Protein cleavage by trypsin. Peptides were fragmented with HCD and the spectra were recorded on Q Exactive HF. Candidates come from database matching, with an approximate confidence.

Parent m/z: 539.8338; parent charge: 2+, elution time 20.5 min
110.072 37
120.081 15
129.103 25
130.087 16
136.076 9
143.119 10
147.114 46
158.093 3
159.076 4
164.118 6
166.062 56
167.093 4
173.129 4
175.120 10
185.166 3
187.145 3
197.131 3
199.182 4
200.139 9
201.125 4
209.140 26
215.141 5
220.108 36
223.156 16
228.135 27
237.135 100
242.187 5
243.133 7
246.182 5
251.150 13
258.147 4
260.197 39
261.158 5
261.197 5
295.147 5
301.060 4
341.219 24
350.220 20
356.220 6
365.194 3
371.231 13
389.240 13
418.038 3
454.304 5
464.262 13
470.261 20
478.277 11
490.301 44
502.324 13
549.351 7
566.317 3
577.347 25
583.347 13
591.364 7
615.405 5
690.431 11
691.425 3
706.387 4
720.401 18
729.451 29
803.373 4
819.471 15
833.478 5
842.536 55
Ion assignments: 147.114 -> y1 | 260.197 -> y2 | 389.240 -> y3 | 502.324 -> y4 | 615.405 -> y5 | 729.451 -> y6 | 842.536 -> y7 | 490.301 -> y8++ | 237.135 -> b2 | 350.220 -> b3 | 464.262 -> b4 | 577.347 -> b5 | 690.431 -> b6 | 819.471 -> b7 | 129.103 -> y1-H2O | 130.087 -> y1-NH3 | 242.187 -> y2-H2O | 371.231 -> y3-H2O | 356.220 -> y6-H2O++ | 209.140 -> a2 | 549.351 -> a5 | 200.139 -> internal-IN-CO | 215.141 -> internal-IE-CO | 223.156 -> internal-HI-CO | 228.135 -> internal-IN | 243.133 -> internal-IE | 251.150 -> internal-HI | 341.219 -> internal-INI | 365.194 -> internal-HIN | 454.304 -> internal-INII | 470.261 -> internal-NIIE | 478.277 -> internal-HINI | 110.072 -> H immonium
Candidate: VHINIIEIK
Confidence: confident
Monoisotopic mass: 1077.6546 Da
Precursor mass error: -1.5 ppm
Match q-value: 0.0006
Precursor neutral mass: 1077.653 Da